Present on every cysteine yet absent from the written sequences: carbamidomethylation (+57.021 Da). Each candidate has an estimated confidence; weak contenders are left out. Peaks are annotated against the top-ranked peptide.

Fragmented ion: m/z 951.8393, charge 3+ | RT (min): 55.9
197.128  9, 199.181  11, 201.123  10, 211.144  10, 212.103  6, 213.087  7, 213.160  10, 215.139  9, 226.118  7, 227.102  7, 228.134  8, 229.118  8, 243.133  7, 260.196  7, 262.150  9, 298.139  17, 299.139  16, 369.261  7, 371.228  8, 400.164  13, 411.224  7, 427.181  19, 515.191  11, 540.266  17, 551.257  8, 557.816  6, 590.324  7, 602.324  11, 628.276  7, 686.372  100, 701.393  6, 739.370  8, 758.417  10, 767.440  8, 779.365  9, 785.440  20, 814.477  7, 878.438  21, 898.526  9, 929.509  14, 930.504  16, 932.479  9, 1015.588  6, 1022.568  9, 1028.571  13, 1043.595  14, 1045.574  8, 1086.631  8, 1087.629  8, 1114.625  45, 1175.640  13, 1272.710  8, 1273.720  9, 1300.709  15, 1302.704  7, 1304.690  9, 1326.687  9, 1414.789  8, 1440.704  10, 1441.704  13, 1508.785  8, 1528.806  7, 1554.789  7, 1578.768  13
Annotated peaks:
- y2, 260.196
- y6, 686.372
- y7, 785.440
- y8, 898.526
- y13, 1440.704
- b2, 213.160
- b3, 369.261
- b7, 767.440
- b8, 930.504
- b9, 1043.595
- b10, 1114.625
- b10 2+, 557.816
- b11, 1300.709
- b13, 1528.806
- y3-H2O, 371.228
- a9, 1015.588
- a10, 1086.631
- a11, 1272.710
- internal PEA, 298.139
- internal PAEE, 427.181
- internal PAEEL, 540.266
- a10 isotope, 1087.629
- a11 isotope, 1273.720
- y13 isotope, 1441.704
ID: VIRPEATYLAWLDCN[Ammonia-loss]GLLVPAEELK
Probability: 70%
Competing matches: anything else (30%)
Precursor neutral mass: 2852.496 Da

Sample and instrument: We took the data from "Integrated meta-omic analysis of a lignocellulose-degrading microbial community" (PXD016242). Conditions of this sample: organism: SEM1b microbial consortium (Ruminiclostridium thermocellum, Coprothermobacter proteolyticus, Methanothermobacter thermautotrophicus and others); material: cells from culture; medium: spruce cellulose medium; time: 13 h. Protease: trypsin. Instrument = Q Exactive; fragmentation = HCD.